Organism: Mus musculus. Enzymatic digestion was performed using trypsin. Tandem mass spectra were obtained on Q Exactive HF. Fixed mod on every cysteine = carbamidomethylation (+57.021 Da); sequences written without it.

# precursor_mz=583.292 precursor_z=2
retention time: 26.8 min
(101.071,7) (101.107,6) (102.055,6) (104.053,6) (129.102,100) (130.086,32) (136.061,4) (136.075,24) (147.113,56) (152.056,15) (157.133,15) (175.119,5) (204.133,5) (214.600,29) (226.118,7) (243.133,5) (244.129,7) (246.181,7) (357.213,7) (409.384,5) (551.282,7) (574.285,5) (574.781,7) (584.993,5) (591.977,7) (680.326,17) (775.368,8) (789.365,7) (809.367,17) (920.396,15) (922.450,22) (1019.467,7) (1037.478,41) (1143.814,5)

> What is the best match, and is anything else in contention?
{"KDIEESSMVK": "high, 99%"}

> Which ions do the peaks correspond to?
a1 101.107 | E immonium 102.055 | M immonium 104.053 | y1-H2O 129.102 | y1-NH3 130.086 | y1 147.113 | b2-H2O 226.118 | int. IE 243.133 | b2 244.129 | y2 246.181 | b3 357.213 | y5 551.282 | prec-H2O++ 574.285 | prec-NH3++ 574.781 | y6 680.326 | b7 789.365 | y7 809.367 | b8 920.396 | y8 922.450 | b9 1019.467 | y9 1037.478